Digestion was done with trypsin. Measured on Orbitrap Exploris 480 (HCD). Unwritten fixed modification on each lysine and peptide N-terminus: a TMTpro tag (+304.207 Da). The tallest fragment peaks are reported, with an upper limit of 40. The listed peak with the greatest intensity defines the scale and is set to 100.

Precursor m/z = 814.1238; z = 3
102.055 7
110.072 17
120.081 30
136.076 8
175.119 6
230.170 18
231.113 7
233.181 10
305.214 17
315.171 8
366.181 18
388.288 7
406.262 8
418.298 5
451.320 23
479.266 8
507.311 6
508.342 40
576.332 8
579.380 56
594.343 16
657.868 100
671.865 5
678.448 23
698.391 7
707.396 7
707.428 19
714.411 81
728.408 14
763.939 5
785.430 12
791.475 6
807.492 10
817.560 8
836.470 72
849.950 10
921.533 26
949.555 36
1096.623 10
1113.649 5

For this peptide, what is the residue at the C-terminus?
Lysine, i.e. K.

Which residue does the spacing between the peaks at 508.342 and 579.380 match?
The peaks are 71.038 apart, matching alanine (A) with residue mass 71.037.

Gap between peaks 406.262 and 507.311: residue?
Subtraction gives 101.049, which matches the residue mass of threonine (T) (101.048).

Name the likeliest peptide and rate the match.
TTSLELFM(ox)YLNEVAGK
Est. probability: 0.90

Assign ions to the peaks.
102.055 is immonium E; 120.081 is immonium F; 136.076 is immonium Y; 305.214 is tag ion; 406.262 is b1; 451.320 is y1; 507.311 is b2; 508.342 is y2; 576.332 is b3-H2O; 579.380 is y3; 594.343 is b3; 678.448 is y4; 707.428 is b4; 807.492 is y5; 836.470 is b5; 921.533 is y6; 949.555 is b6; 1096.623 is b7

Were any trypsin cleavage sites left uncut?
Missed sites: 0.